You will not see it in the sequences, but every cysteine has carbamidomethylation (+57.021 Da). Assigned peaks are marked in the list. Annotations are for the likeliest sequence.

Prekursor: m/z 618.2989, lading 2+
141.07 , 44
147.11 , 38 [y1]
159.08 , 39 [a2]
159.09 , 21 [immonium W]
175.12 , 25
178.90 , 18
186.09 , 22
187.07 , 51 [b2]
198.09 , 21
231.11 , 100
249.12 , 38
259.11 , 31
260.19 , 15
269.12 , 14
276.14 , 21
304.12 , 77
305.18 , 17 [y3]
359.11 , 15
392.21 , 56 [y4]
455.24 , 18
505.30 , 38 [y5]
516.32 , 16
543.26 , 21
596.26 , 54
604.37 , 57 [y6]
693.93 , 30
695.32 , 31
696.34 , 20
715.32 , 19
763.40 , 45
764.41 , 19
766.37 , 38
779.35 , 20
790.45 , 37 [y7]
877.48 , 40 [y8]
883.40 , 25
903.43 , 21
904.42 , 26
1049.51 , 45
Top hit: ADGDSWVLSGTK (almost certain, 99%)
PTMs: none
Formula: C53H82N14O20
Monoisotopic mass: 1234.5830 Da
Bond coverage: 8 of 11
Protein match: Short-chain specific acyl-CoA dehydrogenase, mitochondrial (ACADS, Q3ZBF6)
Location: 172-183
Precursor neutral mass: 1234.583 Da

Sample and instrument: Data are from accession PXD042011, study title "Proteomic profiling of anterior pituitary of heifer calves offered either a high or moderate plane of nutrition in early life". Organism: Bos taurus. Sample details: material: anterior pituitary; time: 21 weeks of age. The sample was digested using trypsin. Acquisition: HCD on Q Exactive HF.